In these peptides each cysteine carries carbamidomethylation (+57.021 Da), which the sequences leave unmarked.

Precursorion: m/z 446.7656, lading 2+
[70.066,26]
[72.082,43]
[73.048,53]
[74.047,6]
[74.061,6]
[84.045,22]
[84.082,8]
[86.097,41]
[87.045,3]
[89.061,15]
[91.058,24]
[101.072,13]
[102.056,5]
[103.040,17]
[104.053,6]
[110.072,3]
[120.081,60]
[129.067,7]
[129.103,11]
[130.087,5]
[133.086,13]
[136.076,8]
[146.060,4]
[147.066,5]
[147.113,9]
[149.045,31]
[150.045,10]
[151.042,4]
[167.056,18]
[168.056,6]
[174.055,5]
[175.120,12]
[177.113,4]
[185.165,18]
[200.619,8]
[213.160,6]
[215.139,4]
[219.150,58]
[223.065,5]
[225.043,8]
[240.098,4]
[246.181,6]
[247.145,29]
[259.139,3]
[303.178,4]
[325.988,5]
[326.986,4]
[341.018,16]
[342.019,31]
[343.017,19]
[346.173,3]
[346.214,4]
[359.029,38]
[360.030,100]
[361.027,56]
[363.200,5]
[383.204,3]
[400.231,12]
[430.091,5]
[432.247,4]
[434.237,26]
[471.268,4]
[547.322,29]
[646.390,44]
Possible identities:
1. FVVIASTR	near certain
Theoretical neutral mass: 891.5178 Da | Error: -1.3 ppm | Explained intensity: 34% | Cleavages seen: 5 of 7 | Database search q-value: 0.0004 | Residues whose order the peaks leave open: F1-V2, S6-T7
Peak identities: {"72.082": "Imm-V", "74.061": "Imm-T", "86.097": "Imm-L/I", "120.081": "Imm-F", "175.120": "y1", "219.150": "a2", "247.145": "b2", "259.139": "y2-NH3", "346.173": "y3-NH3", "346.214": "b3", "363.200": "y3", "434.237": "y4", "547.322": "y5", "646.390": "y6"}

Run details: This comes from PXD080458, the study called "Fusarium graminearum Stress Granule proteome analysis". The origin of the sample is Fusarium graminearum. Experimental condition: extract: stress granule-enriched fraction. The enzyme used for digestion was trypsin. The instrument used was Q Exactive.